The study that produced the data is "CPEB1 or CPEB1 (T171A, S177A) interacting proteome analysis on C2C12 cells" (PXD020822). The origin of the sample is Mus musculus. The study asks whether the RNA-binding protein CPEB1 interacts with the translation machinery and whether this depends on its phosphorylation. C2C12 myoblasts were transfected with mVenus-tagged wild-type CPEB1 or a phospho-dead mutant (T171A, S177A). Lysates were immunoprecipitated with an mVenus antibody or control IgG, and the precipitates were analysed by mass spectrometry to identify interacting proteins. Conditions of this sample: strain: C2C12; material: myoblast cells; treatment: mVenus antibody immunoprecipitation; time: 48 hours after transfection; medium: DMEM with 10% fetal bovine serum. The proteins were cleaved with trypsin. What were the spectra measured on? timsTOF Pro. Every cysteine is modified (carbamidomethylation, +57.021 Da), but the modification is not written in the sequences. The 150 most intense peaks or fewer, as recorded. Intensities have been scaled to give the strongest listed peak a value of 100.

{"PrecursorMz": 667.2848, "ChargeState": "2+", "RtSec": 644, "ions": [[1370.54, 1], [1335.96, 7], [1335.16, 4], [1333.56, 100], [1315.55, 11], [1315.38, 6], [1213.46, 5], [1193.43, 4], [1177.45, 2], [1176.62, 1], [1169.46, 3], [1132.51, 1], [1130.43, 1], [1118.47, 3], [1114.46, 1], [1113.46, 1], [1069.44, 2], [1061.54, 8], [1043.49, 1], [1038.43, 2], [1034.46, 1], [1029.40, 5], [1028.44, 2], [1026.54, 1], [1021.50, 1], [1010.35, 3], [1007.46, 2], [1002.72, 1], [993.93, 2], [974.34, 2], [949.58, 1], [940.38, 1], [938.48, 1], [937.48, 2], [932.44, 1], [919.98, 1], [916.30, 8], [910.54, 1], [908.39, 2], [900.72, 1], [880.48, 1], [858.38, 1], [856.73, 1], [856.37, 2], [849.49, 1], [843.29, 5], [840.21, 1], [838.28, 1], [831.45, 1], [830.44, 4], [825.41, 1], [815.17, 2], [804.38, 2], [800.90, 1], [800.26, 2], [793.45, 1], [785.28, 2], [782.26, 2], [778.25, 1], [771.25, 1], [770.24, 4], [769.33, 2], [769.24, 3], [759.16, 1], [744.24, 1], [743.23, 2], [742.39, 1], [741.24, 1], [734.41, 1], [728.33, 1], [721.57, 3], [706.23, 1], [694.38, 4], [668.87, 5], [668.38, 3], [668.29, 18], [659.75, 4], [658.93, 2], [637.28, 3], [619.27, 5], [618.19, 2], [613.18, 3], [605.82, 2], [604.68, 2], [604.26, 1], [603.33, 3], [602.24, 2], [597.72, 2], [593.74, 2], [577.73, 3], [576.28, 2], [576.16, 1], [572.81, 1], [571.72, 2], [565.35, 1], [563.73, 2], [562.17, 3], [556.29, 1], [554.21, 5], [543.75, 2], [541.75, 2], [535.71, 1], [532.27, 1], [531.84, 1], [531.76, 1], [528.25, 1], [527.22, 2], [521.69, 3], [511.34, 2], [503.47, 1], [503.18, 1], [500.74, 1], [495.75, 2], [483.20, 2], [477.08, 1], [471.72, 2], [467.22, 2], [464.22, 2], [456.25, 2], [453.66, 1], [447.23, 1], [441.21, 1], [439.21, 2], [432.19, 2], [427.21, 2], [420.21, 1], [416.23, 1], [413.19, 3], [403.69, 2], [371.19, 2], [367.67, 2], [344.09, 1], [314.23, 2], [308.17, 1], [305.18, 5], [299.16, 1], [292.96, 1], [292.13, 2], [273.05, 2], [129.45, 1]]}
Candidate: SQDFSSFDDTGK
Confidence: probable, 90%
Elemental formula: C56H80N14O24; Calculated mass: 1332.5470 Da; Mass error: +6.0 ppm; Matched intensity: 28%; Backbone bonds with an ion: 6 of 11; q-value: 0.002; Protein: Protein NEDD1 (Nedd1, P33215); Residues: 392-403; Protein's organism: Mus musculus; Stretches of unproven order: S1-Q2, D3-F4, S6-D8, G11-K12
Fragment ions:
1333.56	precursor
305.18	y3
1118.47	y10
856.37	y8
769.33	y7
420.21	y4
1130.43	b10